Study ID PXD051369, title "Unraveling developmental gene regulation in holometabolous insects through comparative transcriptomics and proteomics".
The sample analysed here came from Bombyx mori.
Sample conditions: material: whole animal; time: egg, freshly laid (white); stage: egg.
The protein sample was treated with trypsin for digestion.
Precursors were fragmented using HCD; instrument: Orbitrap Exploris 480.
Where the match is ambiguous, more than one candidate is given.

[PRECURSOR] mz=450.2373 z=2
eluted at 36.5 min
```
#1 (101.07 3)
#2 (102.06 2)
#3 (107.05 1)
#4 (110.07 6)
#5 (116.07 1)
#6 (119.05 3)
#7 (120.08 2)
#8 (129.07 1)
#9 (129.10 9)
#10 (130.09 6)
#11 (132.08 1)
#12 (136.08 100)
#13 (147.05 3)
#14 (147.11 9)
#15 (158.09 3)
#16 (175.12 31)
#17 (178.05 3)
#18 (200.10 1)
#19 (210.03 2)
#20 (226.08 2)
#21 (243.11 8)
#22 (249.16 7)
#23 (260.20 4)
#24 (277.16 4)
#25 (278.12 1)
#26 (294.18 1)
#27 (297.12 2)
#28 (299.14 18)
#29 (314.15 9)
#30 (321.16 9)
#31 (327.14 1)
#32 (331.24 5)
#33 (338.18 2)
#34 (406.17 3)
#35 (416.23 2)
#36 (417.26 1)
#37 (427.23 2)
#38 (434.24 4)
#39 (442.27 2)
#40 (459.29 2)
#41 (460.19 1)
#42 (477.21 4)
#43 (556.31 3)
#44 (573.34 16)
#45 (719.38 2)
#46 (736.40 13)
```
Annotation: y1+ = 147.11, y2+ = 260.20, y3+ = 331.24, y4+ = 459.29, y5+ = 573.34, y6+ = 736.40, b2+ = 327.14, y1-H2O+ = 129.10, y1-NH3+ = 130.09, y4-NH3+ = 442.27, y5-NH3+ = 556.31, y6-NH3+ = 719.38, a2+ = 299.14, internal QA = 200.10, internal NQ = 243.11, internal YN = 278.12, internal NQA = 314.15, internal YNQ = 406.17, internal NQAL = 427.23, internal YNQA = 477.21, Q immonium = 101.07, Y immonium = 136.08
Best match: YYNQALK
ID confidence: almost certain, 99%
Modified residues: none; Calculated mass: 898.4549 Da; Mass error: +5.8 ppm; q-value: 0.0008; Measured neutral mass: 898.460 Da; Residues the ladder does not order: none